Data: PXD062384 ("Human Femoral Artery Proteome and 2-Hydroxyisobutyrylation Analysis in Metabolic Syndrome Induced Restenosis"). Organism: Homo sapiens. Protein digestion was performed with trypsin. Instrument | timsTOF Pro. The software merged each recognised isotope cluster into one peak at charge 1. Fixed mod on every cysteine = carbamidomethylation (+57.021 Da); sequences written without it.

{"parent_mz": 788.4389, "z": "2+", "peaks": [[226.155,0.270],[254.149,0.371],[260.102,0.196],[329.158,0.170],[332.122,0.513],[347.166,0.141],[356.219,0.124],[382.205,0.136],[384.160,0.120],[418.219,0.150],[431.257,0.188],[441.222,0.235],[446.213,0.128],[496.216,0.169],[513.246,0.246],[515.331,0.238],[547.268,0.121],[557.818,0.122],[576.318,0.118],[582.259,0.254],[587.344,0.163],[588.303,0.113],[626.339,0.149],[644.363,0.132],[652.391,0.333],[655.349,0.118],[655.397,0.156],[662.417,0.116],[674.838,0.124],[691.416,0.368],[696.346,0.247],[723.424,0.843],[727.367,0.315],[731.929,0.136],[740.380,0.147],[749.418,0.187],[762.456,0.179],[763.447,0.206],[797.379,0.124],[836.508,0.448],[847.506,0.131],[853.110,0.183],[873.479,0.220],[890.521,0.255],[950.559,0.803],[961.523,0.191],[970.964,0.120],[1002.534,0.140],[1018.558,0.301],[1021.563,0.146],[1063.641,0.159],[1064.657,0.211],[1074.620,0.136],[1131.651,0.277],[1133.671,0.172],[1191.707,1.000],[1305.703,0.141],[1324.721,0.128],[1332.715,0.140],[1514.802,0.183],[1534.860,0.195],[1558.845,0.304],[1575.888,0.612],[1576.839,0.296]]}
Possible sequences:
* AMEIIQQAFINVAK (90%)
PTMs: none
Chemical formula: C71H118N18O20S
Matched intensity: 17%
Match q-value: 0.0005
Annotation: y4 = 431.26, y6 = 691.42, y7 = 762.46, y8 = 890.52, y9 = 1018.56, y10 = 1131.65, b3 = 332.12, y8-NH3 = 873.48, y10-NH3++ = 557.82, b7-NH3 = 797.38